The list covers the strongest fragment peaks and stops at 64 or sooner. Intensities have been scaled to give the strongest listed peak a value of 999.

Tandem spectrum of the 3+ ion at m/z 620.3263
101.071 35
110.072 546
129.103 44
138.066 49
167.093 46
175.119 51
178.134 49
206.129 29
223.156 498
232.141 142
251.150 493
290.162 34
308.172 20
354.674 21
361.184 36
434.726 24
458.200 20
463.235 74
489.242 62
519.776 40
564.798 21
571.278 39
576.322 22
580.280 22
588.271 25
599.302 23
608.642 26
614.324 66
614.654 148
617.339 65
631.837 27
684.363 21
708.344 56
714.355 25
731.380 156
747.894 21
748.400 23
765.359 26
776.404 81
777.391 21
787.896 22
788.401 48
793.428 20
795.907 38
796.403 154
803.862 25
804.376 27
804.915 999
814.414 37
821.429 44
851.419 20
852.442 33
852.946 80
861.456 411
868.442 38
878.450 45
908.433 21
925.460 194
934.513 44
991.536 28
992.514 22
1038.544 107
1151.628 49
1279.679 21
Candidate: HLGGSQQLLH[Carbamidomethyl]NKQEGR
How sure: 75%
Measured neutral mass: 1857.957 Da
Ion assignments:
101.071 35 imm(Q)
110.072 546 imm(H)
129.103 44 unknown
138.066 49 unknown
167.093 46 unknown
175.119 51 y(1)
178.134 49 unknown
206.129 29 unknown
223.156 498 a(2)
232.141 142 y(2)
251.150 493 b(2)
290.162 34 b(3)-H2O
308.172 20 b(3)
354.674 21 b(7) 2+
361.184 36 y(3)
434.726 24 unknown
458.200 20 unknown
463.235 74 y(7) 2+
489.242 62 y(4)
519.776 40 y(8) 2+
564.798 21 b(10) 2+
571.278 39 unknown
576.322 22 y(9) 2+
580.280 22 b(6)
588.271 25 unknown
599.302 23 unknown
608.642 26 unknown
614.324 66 prec-H2O 3+
614.654 148 prec-NH3 3+
617.339 65 y(5)
631.837 27 y(10)-NH3 2+
684.363 21 unknown
708.344 56 b(7)
714.355 25 y(6)-NH3
731.380 156 y(6)
747.894 21 y(12) 2+
748.400 23 y(12) 2+ isotope
765.359 26 unknown
776.404 81 y(13) 2+
777.391 21 unknown
787.896 22 unknown
788.401 48 unknown
793.428 20 a(8)
795.907 38 y(14)-H2O 2+
796.403 154 y(14)-NH3 2+
803.862 25 unknown
804.376 27 unknown
804.915 999 y(14) 2+
814.414 37 b(14) 2+
821.429 44 b(8)
851.419 20 unknown
852.442 33 unknown
852.946 80 y(15)-NH3 2+
861.456 411 y(15) 2+
868.442 38 unknown
878.450 45 unknown
908.433 21 y(7)-NH3
925.460 194 y(7)
934.513 44 b(9)
991.536 28 unknown
992.514 22 unknown
1038.544 107 y(8)
1151.628 49 y(9)
1279.679 21 y(10)

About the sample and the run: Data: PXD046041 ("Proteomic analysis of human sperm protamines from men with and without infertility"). The analysed material came from Homo sapiens. Sample conditions: material: sperm; extract: acid-extracted protamines, gel bands of protamine 1 and 2. Protein digestion was performed with trypsin. Spectra from Orbitrap Fusion Lumos.